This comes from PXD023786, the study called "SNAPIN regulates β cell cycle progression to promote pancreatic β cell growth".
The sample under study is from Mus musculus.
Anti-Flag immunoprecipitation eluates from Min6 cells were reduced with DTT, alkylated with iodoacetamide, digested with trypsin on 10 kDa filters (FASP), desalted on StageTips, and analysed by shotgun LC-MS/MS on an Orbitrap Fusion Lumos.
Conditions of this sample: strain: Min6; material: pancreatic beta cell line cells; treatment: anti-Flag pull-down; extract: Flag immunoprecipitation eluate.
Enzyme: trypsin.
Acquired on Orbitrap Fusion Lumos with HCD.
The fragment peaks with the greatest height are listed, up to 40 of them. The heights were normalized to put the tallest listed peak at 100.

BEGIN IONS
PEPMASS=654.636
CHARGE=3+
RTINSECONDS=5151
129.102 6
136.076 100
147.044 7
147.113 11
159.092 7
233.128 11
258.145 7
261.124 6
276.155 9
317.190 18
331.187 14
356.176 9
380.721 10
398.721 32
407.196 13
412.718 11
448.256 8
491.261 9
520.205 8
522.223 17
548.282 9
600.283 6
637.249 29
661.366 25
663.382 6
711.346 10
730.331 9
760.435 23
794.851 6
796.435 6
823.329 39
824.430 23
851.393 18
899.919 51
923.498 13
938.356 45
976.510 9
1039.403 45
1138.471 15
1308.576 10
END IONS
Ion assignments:
* 147.113 = y1 +K
* 276.155 = y2 +E
* 407.196 = y3 +M
* 522.223 = y4 +D
* 637.249 = y5 +D
* 823.329 = y6 +W
* 938.356 = y7 +N[Deamidated]
* 1039.403 = y8 +T
* 520.205 = y8++
* 730.331 = y12++
* 794.851 = y13++ +E
* 851.393 = y14++ +I
* 899.919 = y15++ +P
* 600.283 = y15+++
* 261.124 = b2 +YP
* 923.498 = b8
* 129.102 = y1-H2O
* 258.145 = y2-H2O
* 233.128 = a2
* 136.076 = imm Y
* 159.092 = imm W
Ranked matches:
1) YPIEHGIITN[Deamidated]WDDMEK, 99%
Elemental formula: C88H128N20O29S; Calculated monoisotopic mass: 1960.8877 Da; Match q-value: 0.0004; Order not shown by the fragments: H5-I8